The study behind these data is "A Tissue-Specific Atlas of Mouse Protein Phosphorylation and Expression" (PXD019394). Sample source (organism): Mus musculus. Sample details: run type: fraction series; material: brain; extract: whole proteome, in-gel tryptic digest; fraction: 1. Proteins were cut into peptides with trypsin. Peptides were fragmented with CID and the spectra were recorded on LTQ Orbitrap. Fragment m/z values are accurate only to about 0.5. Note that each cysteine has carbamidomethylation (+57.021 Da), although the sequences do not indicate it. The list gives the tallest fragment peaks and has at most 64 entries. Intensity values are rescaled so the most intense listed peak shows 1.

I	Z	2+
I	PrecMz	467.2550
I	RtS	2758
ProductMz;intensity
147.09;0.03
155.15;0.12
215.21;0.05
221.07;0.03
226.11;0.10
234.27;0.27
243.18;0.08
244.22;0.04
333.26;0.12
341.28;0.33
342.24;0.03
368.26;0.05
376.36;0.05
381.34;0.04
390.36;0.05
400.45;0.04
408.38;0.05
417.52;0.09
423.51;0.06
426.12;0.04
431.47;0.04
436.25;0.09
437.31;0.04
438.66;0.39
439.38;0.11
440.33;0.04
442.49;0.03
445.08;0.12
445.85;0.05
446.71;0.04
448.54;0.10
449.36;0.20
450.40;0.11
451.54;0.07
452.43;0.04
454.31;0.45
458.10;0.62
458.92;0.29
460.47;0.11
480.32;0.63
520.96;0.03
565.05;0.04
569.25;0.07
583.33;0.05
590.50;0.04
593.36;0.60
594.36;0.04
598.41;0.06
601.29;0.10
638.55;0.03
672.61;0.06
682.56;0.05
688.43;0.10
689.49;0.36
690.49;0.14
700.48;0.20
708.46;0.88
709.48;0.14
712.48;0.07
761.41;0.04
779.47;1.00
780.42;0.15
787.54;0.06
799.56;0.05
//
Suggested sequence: GPADIFVSK, probability 0.99
Molecular formula: C43H68N10O13
Calculated mass: 932.4967 Da
Precursor error: -1.4 ppm
Bond coverage: 8 of 8
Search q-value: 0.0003
Protein: CUB and sushi domain-containing protein 1 (Csmd1, Q923L3)
Species: Mus musculus
Precursor neutral mass: 932.495 Da
Identified fragments:
147.09  y1
155.15  b2
226.11  b3
234.27  y2
333.26  y3
341.28  b4
390.36  y7 2+
436.25  b5-H2O
438.66  y8 2+
454.31  b5
458.10  p-H2O 2+
480.32  y4
583.33  b6-H2O
593.36  y5
594.36  y5 13C
601.29  b6
700.48  b7
708.46  y6
709.48  y6 13C
761.41  y7-H2O
779.47  y7
780.42  y7 13C
787.54  b8